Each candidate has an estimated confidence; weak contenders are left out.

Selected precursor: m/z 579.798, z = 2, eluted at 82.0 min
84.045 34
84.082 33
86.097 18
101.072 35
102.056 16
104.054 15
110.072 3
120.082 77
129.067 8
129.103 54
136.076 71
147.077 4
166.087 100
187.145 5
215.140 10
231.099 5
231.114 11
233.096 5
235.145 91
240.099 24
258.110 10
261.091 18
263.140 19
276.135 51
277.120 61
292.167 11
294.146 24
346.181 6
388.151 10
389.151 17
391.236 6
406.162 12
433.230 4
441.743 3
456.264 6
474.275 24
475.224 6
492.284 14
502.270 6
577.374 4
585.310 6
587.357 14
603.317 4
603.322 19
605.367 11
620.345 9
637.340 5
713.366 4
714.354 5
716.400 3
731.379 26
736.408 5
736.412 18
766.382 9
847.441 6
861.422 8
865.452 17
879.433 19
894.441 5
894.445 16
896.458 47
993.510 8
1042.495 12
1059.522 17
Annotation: y1 +F (166.087), y2 +Q (294.146), y7 (896.458), y8 +Y (1059.522), b2 +VY (263.140), b3 +K (391.236), b4 +T (492.284), b5 +I (605.367), b6 +M (736.408), b7 +E (865.452), b7++ (433.230), b8 +Q (993.510), y2-H2O (276.135), y2-NH3 (277.120), y3-NH3 (406.162), y7-NH3 (879.433), y8-NH3 (1042.495), b4-H2O (474.275), b5-H2O (587.357), b7-H2O (847.441), a2 (235.145), a5 (577.374), internal TI-CO (187.145), internal TI (215.140), internal ME-CO (233.096), internal EQ-H2O (240.099), internal EQ (258.110), internal ME (261.091), internal YK (292.167), internal TIM (346.181), internal MEQ (389.151), internal TIME (475.224), imm E-H2O (84.045), imm K-NH3 (84.082), imm L/I (86.097), imm Q (101.072), imm E (102.056), imm M (104.054), imm F (120.082), imm Y (136.076)
Peptide call: VYKTIMEQF
Confidence: confident, 99%
Other contenders: none
Modifications: none
Theoretical neutral mass: 1157.5791 Da
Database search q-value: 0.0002
Protein match: BAR/IMD domain-containing adapter protein 2 (BAIAP2, Q9UQB8)
Location: 16-24
Organism: Homo sapiens
Measured neutral mass: 1157.581 Da
Order not shown by the fragments: none

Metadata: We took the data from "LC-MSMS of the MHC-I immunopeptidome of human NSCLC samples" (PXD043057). In terms of species, the sample is from Homo sapiens. Experimental condition: material: lung tumor tissue; clinical group: non-small cell lung carcinoma; extract: MHC class I immunoprecipitation (W6/32), eluted peptides. Peptides analyzed as is, no protease digest. Acquisition was done on orbitrap.